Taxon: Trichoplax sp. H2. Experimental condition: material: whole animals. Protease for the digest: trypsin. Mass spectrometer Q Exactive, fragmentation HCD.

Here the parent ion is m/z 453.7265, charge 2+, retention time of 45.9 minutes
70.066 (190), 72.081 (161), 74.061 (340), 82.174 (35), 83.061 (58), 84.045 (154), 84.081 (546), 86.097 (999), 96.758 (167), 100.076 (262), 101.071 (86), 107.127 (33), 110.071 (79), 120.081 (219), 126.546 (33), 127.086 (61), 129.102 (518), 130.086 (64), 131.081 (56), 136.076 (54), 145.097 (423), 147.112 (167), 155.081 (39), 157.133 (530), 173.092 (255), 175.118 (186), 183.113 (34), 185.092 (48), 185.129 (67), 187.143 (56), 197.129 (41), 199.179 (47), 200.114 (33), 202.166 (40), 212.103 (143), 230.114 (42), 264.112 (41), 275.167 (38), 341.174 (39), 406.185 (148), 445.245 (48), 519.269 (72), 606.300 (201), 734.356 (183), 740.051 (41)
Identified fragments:
ion	m/z
imm T	74.061
imm L/I	86.097
a_2+	145.097
b_2-H2O+	155.081
b_2+	173.092
y_1+	175.118
b_3-H2O+	212.103
b_3+	230.114
y_3+	406.185
y_4+	519.269
y_5+	606.300
y_7+	734.356
ID: ATGASLC(cam)AR
Est. probability: 0.99
Mods: carbamidomethylation on C7
Elemental formula: C35H63N13O13S
Calculated monoisotopic mass: 905.4389 Da
Error: -0.5 ppm
Order taken from the database: A1-T2, C7-A8